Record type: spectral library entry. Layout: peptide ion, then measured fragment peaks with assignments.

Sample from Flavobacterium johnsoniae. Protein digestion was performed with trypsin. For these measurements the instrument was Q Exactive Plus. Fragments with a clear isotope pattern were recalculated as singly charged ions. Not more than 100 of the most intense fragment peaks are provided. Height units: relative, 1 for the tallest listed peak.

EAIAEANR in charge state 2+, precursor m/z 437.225
70.066;0.187 72.045;0.028 72.082;0.163 73.321;0.027 74.061;0.051
84.045;0.064(immonium E-H2O) 84.081;0.231 86.097;1.000(immonium L/I) 98.985;0.090 102.055;0.086(a1)
120.081;0.080 129.102;0.143 130.086;0.049 136.076;0.228 143.118;0.072
147.113;0.056 155.082;0.176 157.098;0.080 157.134;0.231(int AI-CO) 168.327;0.030
173.092;0.117(a2) 175.119;0.127(y1) 179.412;0.029 183.077;0.058(b2-H2O) 185.092;0.036
185.129;0.088(int AI) 193.112;0.029 201.087;0.286(b2) 210.025;0.248 212.947;0.031
218.886;0.034 237.137;0.034 244.166;0.028 254.149;0.035 255.153;0.079
268.165;0.105 271.166;0.027 272.131;0.029(y2-NH3) 274.159;0.028 289.160;0.049(y2)
296.161;0.114(b3-H2O) 311.208;0.030 360.200;0.294(y3) 372.602;0.039 387.133;0.129
393.710;0.106 395.642;0.103 396.138;0.053 404.650;0.140 418.703;0.043
489.242;0.255(y4) 542.276;0.078(y5-H2O) 560.279;0.606(y5) 618.318;0.037 659.327;0.035
673.358;0.097(y6) 689.341;0.220 848.300;0.037
Confidence: 0.99

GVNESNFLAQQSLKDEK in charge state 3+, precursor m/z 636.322
136.075;0.097 143.118;0.062 145.061;0.025 147.113;0.170(y1) 157.097;0.412(b2)
162.092;0.024 171.076;0.024 171.113;0.025 173.128;0.078 175.119;0.072
181.060;0.046 185.093;0.028 187.108;0.026 187.144;0.068 199.072;0.055
200.139;0.030 202.082;0.091(int SN) 216.098;0.152(int QS) 223.108;0.029 226.082;0.087(int NE-H2O)
226.119;0.061 227.063;0.028 244.092;0.261(int NE) 258.145;0.211(y2-H2O) 262.118;0.078(int NF)
265.029;0.028 271.141;0.100(b3) 276.155;0.326(y2) 295.104;0.027 313.115;0.088(int NES-H2O)
331.125;0.065(int NES) 349.151;0.113(int SNF) 391.183;0.128(y3) 400.184;0.032(b4) 460.186;0.037
460.255;0.037(int FLAQ) 462.233;0.028(int SNFL) 478.194;0.033(int ESNF) 479.747;0.048(y8-NH3++) 488.256;0.032(y8++)
519.278;0.142(y4) 546.272;0.035 554.779;0.078 555.273;0.089 573.274;0.044
575.207;0.037 584.326;0.061 592.235;0.093 627.293;0.034 632.361;0.080(y5)
677.302;0.030 715.846;0.032 719.392;0.288(y6) 726.391;0.144 761.377;0.062
771.400;0.121 795.394;0.035 801.391;0.031 819.911;0.035 823.902;0.118
827.437;0.145 829.431;0.062(y7-H2O) 830.428;0.069(y7-NH3) 847.455;0.151(y7) 858.911;0.063
890.419;0.036 900.444;0.062 908.487;0.037 941.485;0.097 942.486;0.101
958.492;0.076(y8-NH3) 970.594;0.032 975.513;0.184(y8) 1011.511;0.032 1028.521;0.380
1037.522;0.082 1046.548;1.000(y9) 1125.567;0.110 1126.571;0.554 1145.562;0.030
1159.629;0.626(y10) 1232.639;0.039 1306.700;0.371(y11) 1361.651;0.035 1420.725;0.040
1420.743;0.213(y12) 1489.743;0.064 1507.773;0.810(y13) 1636.823;0.214(y14) 1733.837;0.186(y15-NH3)
1750.858;0.762(y15) 1803.368;0.035
Confidence: 0.99

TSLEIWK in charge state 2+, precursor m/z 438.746
69.034;0.098 70.066;0.067 72.082;0.070 74.061;1.000(a1) 79.277;0.037
84.045;0.124(immonium E-H2O) 84.081;0.178(immonium K-NH3) 85.011;0.193 85.102;0.038 86.097;0.845(immonium L/I)
87.045;0.107 92.017;0.237 97.829;0.038 98.061;0.060 99.044;0.046
103.040;0.256 111.117;0.040 112.087;0.037 115.021;0.209 116.071;0.127
120.081;0.140 125.878;0.038 129.102;0.339(y1-H2O) 130.086;0.135(y1-NH3) 134.993;0.095
136.075;0.140 143.015;0.127 143.082;0.136 144.047;0.088 145.061;0.053
147.113;0.359(y1) 154.061;0.112 155.069;0.044 157.133;0.039 159.091;0.158(immonium W)
160.042;0.169 161.026;0.089 161.092;0.905(a2) 171.077;0.074(b2-H2O) 171.112;0.052
173.128;0.081(int SL-CO) 187.144;0.136 189.087;0.437(b2) 193.097;0.173 196.468;0.038
198.985;0.040 201.124;0.046(int SL) 204.134;0.124 210.025;0.069 212.924;0.082
215.139;0.045(int LE-CO) 243.134;0.140(int LE) 249.041;0.077 249.631;0.039 264.135;0.071
269.944;0.515 271.941;0.222 284.161;0.070(b3-H2O) 287.957;0.082 288.957;0.100
300.172;0.085(int IW) 319.137;0.068 330.163;0.068 333.192;0.616(y2) 339.822;0.056
356.219;0.112(int LEI) 403.051;0.064 431.212;0.069(b4) 446.277;0.276(y3) 542.292;0.064
557.306;0.097(y4-H2O) 575.319;0.409(y4) 587.373;0.062 649.339;0.047 664.370;0.083
688.401;0.777(y5) 754.891;0.045 775.435;0.386(y6) 814.449;0.086
Confidence: 0.99